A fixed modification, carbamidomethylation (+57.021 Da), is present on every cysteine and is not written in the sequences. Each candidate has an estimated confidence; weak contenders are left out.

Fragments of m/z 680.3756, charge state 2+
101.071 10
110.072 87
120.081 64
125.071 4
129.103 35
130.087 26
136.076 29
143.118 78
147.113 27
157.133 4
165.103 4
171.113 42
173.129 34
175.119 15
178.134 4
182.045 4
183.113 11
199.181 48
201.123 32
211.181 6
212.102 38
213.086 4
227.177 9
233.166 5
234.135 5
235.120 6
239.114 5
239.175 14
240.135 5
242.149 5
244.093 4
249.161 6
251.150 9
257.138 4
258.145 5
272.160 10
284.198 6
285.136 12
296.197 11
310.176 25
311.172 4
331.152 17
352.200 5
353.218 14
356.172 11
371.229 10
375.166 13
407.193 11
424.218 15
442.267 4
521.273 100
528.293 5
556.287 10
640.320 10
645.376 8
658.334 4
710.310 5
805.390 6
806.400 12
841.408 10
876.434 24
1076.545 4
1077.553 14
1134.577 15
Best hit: GLLSLAFHPNYK
Confidence in the match: 99%
Modified residues: none
Formula: C65H98N16O16
Theoretical neutral mass: 1358.7347 Da
Mass error: +1.5 ppm
Bonds covered: 10 of 11
Species: Homo sapiens
Precursor neutral mass: 1358.737 Da
Order taken from the database: G1-L2
Identified fragments: 110.072 -> immonium H; 120.081 -> immonium F; 129.103 -> y_1-H2O+; 130.087 -> y_1-NH3+; 136.076 -> immonium Y; 143.118 -> a_2+; 147.113 -> y_1+; 171.113 -> b_2+; 173.129 -> internal LS-CO; 183.113 -> internal LS-H2O; 199.181 -> internal LL-CO; 201.123 -> internal LS; 212.102 -> internal PN; 227.177 -> internal LL; 235.120 -> internal HP; 257.138 -> internal FH-CO; 272.160 -> internal SLA; 284.198 -> b_3+; 285.136 -> internal FH; 310.176 -> y_2+; 353.218 -> b_4-H2O+; 356.172 -> internal AFH; 371.229 -> b_4+; 375.166 -> internal PNY; 407.193 -> y_3-NH3+; 424.218 -> y_3+; 521.273 -> y_4+; 658.334 -> y_5+; 805.390 -> y_6+; 876.434 -> y_7+; 1076.545 -> y_9+

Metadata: organism=Homo sapiens. Sample details: strain: HUVEC (primary human umbilical vein endothelial cells); material: endothelial cells; extract: cytoplasmic protein fraction; treatment: untreated control; method: Q Exactive, data-dependent acquisition, label-free. The proteins were cleaved with trypsin. Spectra were acquired by HCD fragmentation.